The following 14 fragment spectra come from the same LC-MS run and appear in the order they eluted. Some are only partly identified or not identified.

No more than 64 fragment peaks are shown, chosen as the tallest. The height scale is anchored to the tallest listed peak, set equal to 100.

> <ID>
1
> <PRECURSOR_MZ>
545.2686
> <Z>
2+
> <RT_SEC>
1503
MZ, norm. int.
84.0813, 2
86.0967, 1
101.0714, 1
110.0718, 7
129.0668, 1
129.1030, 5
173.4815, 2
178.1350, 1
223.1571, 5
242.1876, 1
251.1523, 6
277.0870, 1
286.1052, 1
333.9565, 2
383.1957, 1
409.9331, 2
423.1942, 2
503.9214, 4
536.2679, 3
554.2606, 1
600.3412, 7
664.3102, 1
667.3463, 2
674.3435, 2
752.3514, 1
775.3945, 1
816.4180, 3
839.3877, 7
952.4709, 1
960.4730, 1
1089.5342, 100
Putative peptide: HLSSELKEM(ox) 99%
PTMs: oxidation on M9; Residues whose order the peaks leave open: S4-E5, K7-M9
Matched peaks: Imm-K-NH3 84.0813, Imm-L/I 86.0967, Imm-H 110.0718, a(2) 223.1571, b(2) 251.1523, y(2)-H2O 277.0870, y(3) 423.1942, b(5) 554.2606, b(6) 667.3463, y(6) 752.3514, y(7) 839.3877, y(8) 952.4709, precursor 1089.5342

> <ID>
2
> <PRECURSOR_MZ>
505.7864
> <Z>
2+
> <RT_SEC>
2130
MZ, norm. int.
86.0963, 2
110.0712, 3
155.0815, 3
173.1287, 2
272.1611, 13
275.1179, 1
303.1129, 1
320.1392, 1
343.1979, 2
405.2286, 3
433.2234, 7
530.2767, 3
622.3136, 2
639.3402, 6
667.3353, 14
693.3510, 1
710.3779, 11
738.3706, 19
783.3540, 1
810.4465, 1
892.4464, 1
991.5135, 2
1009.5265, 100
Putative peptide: SLDAHKGVAL 60%; else SLAATLLANH 15%; else something else 25%
Different peptides fit this precursor.
Matched peaks for the first candidate: Imm-L/I 86.0963, Imm-H 110.0712, a(2) 173.1287, y(8) 810.4465

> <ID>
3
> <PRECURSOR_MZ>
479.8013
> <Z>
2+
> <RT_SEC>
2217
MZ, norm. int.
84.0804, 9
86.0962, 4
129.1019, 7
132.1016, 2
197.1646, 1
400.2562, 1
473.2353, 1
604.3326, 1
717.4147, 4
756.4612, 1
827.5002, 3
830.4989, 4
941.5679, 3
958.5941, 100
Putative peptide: KLLKGESAL 80%; else something else 20%
Matched peaks: Imm-K-NH3 84.0804, Imm-L/I 86.0962, y(1) 132.1016, y(6) 604.3326, y(7) 717.4147, b(7) 756.4612, b(8) 827.5002, y(8) 830.4989, precursor 958.5941

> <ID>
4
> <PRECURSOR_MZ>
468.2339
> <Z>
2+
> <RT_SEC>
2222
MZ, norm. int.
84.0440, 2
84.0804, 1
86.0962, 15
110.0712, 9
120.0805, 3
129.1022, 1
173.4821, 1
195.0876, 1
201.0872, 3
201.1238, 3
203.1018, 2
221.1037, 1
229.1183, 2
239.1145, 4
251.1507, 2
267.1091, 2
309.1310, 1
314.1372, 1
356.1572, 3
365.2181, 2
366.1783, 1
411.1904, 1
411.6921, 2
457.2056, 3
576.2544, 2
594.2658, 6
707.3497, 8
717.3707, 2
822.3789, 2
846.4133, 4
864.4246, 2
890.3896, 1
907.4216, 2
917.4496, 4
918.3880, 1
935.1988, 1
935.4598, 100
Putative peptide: LDIHTHEA 99%
PTMs: none; Residues whose order the peaks leave open: none
Matched peaks: Imm-E-H2O 84.0440, Imm-L/I 86.0962, Imm-H 110.0712, y(2)-H2O 201.0872, a(2) 201.1238, b(2) 229.1183, y(3) 356.1572, int. DIH 366.1783, y(7) 2+ 411.6921, y(4) 457.2056, y(5)-H2O 576.2544, y(5) 594.2658, y(6) 707.3497, b(6) 717.3707, y(7) 822.3789, b(7) 846.4133, precursor 935.4598

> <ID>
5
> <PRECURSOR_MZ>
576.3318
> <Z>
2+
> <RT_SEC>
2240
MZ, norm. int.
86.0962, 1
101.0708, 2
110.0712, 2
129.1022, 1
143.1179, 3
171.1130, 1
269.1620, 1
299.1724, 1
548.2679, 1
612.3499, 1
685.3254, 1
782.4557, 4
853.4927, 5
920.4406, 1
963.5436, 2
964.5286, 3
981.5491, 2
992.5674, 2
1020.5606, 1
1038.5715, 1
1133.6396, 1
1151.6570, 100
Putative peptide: GLQAGLKQSHL 99%
PTMs: none; Residues whose order the peaks leave open: G1-L2, G5-L6, K7-S9
Matched peaks: Imm-L/I 86.0962, Imm-Q 101.0708, Imm-H 110.0712, a(2) 143.1179, b(2) 171.1130, y(2) 269.1620, b(3) 299.1724, y(5) 612.3499, y(7) 782.4557, y(8) 853.4927, y(9)-H2O 963.5436, y(9)-NH3 964.5286, y(9) 981.5491, a(10) 992.5674, b(10) 1020.5606, precursor 1151.6570

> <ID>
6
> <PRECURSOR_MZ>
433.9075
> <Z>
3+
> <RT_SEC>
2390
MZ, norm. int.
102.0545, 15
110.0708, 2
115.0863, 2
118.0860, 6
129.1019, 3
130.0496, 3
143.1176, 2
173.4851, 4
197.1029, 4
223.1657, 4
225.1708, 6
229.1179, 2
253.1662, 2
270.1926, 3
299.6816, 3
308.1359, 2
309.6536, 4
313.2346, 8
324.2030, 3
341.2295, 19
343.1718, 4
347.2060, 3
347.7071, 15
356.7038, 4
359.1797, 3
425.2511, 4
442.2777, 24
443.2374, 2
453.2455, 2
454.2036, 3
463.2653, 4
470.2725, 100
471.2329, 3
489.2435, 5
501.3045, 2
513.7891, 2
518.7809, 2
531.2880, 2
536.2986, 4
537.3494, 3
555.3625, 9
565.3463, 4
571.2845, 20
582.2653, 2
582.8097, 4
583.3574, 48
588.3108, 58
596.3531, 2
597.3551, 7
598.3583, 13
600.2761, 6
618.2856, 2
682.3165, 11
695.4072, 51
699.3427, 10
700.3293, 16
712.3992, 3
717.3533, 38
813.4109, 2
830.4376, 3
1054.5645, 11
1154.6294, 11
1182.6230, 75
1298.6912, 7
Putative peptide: RLAELEGREQV 99%
PTMs: none; Residues whose order the peaks leave open: R1-L2
Matched peaks: Imm-E 102.0545, y(1) 118.0860, y(2)-NH3 229.1179, b(2)-NH3 253.1662, b(2) 270.1926, a(3) 313.2346, b(3)-NH3 324.2030, b(3) 341.2295, int. EGR 343.1718, b(6) 2+ 356.7038, y(6) 2+ 359.1797, a(4) 442.2777, b(4)-NH3 453.2455, b(8) 2+ 463.2653, b(4) 470.2725, int. GREQ 471.2329, b(9)-H2O 2+ 518.7809, y(4) 531.2880, a(5) 555.3625, b(5)-H2O 565.3463, y(5)-NH3 571.2845, b(10)-H2O 2+ 582.8097, b(5) 583.3574, y(5) 588.3108, y(6)-H2O 699.3427, y(6)-NH3 700.3293, b(6) 712.3992, y(6) 717.3533, y(7)-NH3 813.4109, y(7) 830.4376, b(9) 1054.5645, a(10) 1154.6294, b(10) 1182.6230

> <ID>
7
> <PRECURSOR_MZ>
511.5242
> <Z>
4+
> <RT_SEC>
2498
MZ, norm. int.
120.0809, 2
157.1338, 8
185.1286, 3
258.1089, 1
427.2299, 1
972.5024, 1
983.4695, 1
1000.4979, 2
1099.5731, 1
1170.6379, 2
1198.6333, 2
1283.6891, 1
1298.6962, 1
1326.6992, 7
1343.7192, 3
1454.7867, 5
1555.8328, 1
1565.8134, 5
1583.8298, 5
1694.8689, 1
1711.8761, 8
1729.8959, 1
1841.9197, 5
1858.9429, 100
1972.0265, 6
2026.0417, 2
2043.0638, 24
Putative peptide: AIFGGARPREEVVQKEQE 60%; else something else 40%
Matched peaks: Imm-F 120.0809, a(2) 157.1338, b(2) 185.1286, y(2)-H2O 258.1089, b(12) 1283.6891, y(15) 1711.8761, y(16)-NH3 1841.9197, y(16) 1858.9429, y(17) 1972.0265, precursor 2043.0638

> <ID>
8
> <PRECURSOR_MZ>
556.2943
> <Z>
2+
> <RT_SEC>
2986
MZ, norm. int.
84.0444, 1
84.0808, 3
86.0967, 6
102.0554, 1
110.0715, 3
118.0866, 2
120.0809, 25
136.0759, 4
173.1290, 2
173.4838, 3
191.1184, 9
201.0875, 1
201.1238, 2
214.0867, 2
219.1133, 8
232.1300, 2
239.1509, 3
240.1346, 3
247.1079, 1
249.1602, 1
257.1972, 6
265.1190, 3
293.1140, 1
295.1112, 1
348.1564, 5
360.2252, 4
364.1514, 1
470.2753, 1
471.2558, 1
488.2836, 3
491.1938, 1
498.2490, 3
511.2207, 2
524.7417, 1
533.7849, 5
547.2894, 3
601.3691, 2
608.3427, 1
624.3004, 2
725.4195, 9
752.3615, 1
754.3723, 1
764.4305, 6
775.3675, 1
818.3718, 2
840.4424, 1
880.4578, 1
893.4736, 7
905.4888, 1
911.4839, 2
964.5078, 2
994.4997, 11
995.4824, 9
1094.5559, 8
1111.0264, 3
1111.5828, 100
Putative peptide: FAEYIQKNV 99%
PTMs: none; Residues whose order the peaks leave open: none
Matched peaks: Imm-E-H2O 84.0444, Imm-K-NH3 84.0808, Imm-L/I 86.0967, Imm-E 102.0554, y(1) 118.0866, Imm-F 120.0809, Imm-Y 136.0759, a(2) 191.1184, b(2) 219.1133, y(2) 232.1300, b(3) 348.1564, y(3) 360.2252, int. AEY 364.1514, y(4)-H2O 470.2753, y(4)-NH3 471.2558, y(4) 488.2836, b(4) 511.2207, precursor-H2O 2+ 547.2894, y(5) 601.3691, b(5) 624.3004, b(6) 752.3615, y(6) 764.4305, b(7) 880.4578, y(7) 893.4736, y(8) 964.5078, b(8) 994.4997, precursor 1111.5828

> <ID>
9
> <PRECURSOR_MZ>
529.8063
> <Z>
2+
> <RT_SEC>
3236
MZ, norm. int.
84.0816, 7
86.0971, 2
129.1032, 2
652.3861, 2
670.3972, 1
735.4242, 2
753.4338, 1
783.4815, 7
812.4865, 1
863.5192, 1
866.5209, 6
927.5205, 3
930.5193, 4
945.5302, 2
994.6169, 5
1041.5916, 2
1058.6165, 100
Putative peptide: KM(ox)GPRILDL 90%
PTMs: oxidation on M2; Residues whose order the peaks leave open: G3-L7
Matched peaks: Imm-K-NH3 84.0816, Imm-L/I 86.0971, y(7) 783.4815, b(7) 812.4865, b(8) 927.5205, y(8) 930.5193

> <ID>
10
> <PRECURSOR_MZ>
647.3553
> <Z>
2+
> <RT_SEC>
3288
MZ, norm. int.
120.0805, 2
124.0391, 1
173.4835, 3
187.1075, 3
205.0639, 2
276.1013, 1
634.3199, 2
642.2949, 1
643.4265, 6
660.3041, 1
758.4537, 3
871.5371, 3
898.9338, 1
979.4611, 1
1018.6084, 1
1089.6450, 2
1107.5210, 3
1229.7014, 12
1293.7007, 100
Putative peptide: GM(ox)AFLDKRLQV 90%
PTMs: oxidation on M2; Residues whose order the peaks leave open: G1-M2, K7-V11
Matched peaks: Imm-F 120.0805, b(2) 205.0639, b(3) 276.1013, y(5) 643.4265, y(6) 758.4537, y(7) 871.5371, y(8) 1018.6084, y(9) 1089.6450, precursor 1293.7007

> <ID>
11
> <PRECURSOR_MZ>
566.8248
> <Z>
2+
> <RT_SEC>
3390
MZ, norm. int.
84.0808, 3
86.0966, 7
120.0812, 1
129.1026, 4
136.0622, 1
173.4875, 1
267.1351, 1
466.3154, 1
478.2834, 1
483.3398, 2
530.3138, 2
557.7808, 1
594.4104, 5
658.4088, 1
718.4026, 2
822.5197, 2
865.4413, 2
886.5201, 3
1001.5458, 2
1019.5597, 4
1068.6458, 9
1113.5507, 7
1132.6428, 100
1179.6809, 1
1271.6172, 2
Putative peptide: RM(ox)ILKIDDI 90%
PTMs: oxidation on M2; Residues whose order the peaks leave open: R1-L4, I6-D7
Matched peaks: Imm-K-NH3 84.0808, Imm-L/I 86.0966, b(4)-CH4SO 466.3154, b(4) 530.3138, b(5)-CH4SO 594.4104, b(5) 658.4088, b(7)-CH4SO 822.5197, b(7) 886.5201, b(8) 1001.5458, precursor 1132.6428

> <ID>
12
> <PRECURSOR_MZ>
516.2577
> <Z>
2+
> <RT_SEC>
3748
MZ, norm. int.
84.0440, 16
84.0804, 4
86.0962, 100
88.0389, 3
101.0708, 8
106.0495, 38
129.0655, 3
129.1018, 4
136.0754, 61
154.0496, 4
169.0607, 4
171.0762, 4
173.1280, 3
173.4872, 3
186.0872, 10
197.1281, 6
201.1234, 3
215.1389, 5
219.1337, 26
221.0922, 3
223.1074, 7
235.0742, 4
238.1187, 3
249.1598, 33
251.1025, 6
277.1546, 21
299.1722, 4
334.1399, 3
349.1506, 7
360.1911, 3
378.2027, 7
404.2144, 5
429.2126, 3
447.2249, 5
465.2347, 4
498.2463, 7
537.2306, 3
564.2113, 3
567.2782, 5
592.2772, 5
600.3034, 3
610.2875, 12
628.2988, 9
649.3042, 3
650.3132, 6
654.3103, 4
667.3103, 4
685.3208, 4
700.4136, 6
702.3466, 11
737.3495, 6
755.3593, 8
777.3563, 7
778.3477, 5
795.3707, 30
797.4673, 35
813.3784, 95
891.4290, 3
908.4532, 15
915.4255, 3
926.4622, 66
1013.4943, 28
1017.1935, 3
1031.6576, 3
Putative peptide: YLTSYGQLS 99%
PTMs: none; Residues whose order the peaks leave open: Y1-L2
Matched peaks: Imm-Q-NH3 84.0440, Imm-L/I 86.0962, y(1)-H2O 88.0389, Imm-Q 101.0708, y(1) 106.0495, Imm-Y 136.0754, int. GQ 186.0872, int. LT-H2O 197.1281, y(2)-H2O 201.1234, int. LT 215.1389, y(2) 219.1337, int. YG 221.0922, int. SY-CO 223.1074, a(2) 249.1598, int. SY 251.1025, b(2) 277.1546, int. GQL 299.1722, int. YGQ 349.1506, b(3)-H2O 360.1911, b(3) 378.2027, y(4) 404.2144, b(4)-H2O 447.2249, b(4) 465.2347, y(5) 567.2782, a(5) 600.3034, b(5)-H2O 610.2875, b(5) 628.2988, y(6) 654.3103, b(6)-H2O 667.3103, b(6) 685.3208, y(7)-H2O 737.3495, y(7) 755.3593, b(7)-H2O 795.3707, b(7) 813.3784, b(8)-H2O 908.4532, b(8) 926.4622

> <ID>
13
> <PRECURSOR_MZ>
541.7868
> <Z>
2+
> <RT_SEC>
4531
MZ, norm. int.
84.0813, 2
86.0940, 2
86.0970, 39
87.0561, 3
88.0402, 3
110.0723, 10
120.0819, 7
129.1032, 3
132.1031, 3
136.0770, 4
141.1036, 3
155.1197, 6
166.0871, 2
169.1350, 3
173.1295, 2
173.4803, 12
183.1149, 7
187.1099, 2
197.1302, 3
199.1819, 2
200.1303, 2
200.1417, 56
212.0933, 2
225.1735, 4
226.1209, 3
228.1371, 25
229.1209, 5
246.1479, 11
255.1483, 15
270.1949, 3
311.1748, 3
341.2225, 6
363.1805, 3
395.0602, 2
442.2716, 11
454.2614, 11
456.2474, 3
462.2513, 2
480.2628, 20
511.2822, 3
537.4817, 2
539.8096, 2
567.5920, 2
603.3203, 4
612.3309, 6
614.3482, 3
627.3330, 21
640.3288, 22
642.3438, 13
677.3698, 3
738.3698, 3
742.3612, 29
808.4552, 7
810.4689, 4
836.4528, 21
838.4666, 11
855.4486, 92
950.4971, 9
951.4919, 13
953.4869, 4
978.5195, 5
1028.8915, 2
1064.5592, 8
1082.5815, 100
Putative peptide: NILDFPQHV 99%
PTMs: none; Residues whose order the peaks leave open: N1-I2, P6-Q7, H8-V9
Matched peaks: Imm-L/I 86.0970, a(1) 87.0561, Imm-D 88.0402, Imm-H 110.0723, Imm-F 120.0819, a(2) 200.1417, int. PQ 226.1209, b(2) 228.1371, int. LD 229.1209, y(2) 255.1483, b(3) 341.2225, int. PQH 363.1805, b(4) 456.2474, y(4)-H2O 462.2513, y(4) 480.2628, b(5) 603.3203, y(5) 627.3330, y(6) 742.3612, y(7) 855.4486, precursor 1082.5815

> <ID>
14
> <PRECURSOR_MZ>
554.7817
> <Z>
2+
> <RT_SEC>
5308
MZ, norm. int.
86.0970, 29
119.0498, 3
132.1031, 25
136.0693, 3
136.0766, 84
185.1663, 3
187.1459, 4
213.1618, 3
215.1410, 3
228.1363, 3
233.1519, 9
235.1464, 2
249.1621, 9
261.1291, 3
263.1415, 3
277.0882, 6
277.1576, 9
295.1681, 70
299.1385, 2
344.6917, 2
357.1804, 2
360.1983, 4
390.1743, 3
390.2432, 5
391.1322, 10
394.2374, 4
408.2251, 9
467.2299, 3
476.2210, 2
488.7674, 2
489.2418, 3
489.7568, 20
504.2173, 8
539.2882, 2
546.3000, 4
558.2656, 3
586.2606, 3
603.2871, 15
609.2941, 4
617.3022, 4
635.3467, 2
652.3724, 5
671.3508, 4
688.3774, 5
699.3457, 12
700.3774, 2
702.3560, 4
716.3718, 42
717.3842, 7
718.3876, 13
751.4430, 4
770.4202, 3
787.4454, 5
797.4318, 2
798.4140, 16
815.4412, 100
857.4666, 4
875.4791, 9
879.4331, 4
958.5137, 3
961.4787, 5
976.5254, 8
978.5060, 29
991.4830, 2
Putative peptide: TLDGIFSEQV 90%
PTMs: none; Residues whose order the peaks leave open: T1-L2, D3-I5, F6-Q9
Matched peaks: Imm-L/I 86.0970, a(2) 187.1459, b(2) 215.1410, y(2)-H2O 228.1363, y(3)-H2O 357.1804, y(5) 609.2941, b(7)-H2O 716.3718, b(9) 991.4830

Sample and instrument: The sample was sourced from Homo sapiens. Experimental condition: run type: fraction series; strain: SK-N-MC expressing HLA-A*02:01; material: cells; health: Ewing sarcoma; treatment: untreated; extract: HLA class I peptides (bb7.2 immunoprecipitation); fraction: 6. The peptides went into the measurement without being digested by a protease. MS/MS acquired on Orbitrap Fusion.